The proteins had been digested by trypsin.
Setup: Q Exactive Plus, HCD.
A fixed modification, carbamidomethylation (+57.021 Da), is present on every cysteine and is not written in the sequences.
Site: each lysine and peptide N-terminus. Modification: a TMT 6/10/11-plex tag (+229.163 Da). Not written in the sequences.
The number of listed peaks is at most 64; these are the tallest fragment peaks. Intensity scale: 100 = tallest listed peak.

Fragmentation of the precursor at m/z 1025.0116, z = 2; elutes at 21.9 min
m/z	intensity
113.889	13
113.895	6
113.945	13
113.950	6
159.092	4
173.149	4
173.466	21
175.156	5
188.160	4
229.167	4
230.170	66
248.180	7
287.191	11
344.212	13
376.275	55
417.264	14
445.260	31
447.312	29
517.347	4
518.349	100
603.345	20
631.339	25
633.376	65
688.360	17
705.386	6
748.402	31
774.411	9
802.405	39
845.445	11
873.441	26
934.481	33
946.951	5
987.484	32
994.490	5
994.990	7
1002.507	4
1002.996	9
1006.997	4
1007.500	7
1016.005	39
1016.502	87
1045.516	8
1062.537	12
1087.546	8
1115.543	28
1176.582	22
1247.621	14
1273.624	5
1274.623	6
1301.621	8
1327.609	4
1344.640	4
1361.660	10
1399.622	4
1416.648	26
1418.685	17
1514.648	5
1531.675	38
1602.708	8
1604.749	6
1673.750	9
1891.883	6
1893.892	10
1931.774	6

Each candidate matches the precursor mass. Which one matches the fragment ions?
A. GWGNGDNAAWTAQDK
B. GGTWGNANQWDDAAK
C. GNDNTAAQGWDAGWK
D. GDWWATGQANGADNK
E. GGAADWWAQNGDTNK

GGTWGNANQWDDAAK, candidate B.

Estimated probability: 0.99
Assigned peaks:
| m/z | ion |
|---|---|
| 159.092 | immonium W |
| 230.170 | whole tag |
| 287.191 | b1 |
| 344.212 | b2 |
| 376.275 | y1 |
| 417.264 | a3 |
| 445.260 | b3 |
| 447.312 | y2 |
| 518.349 | y3 |
| 603.345 | a4 |
| 631.339 | b4 |
| 633.376 | y4 |
| 688.360 | b5 |
| 748.402 | y5 |
| 774.411 | a6 |
| 802.405 | b6 |
| 845.445 | a7 |
| 873.441 | b7 |
| 934.481 | y6 |
| 987.484 | b8 |
| 1016.005 | prec-H2O 2+ |
| 1016.502 | prec-NH3 2+ |
| 1045.516 | y7-NH3 |
| 1062.537 | y7 |
| 1087.546 | a9 |
| 1115.543 | b9 |
| 1176.582 | y8 |
| 1247.621 | y9 |
| 1273.624 | a10 |
| 1274.623 | a10 13C |
| 1301.621 | b10 |
| 1344.640 | y10-NH3 |
| 1361.660 | y10 |
| 1399.622 | b11-NH3 |
| 1416.648 | b11 |
| 1418.685 | y11 |
| 1514.648 | b12-NH3 |
| 1531.675 | b12 |
| 1602.708 | b13 |
| 1604.749 | y12 |
| 1673.750 | b14 |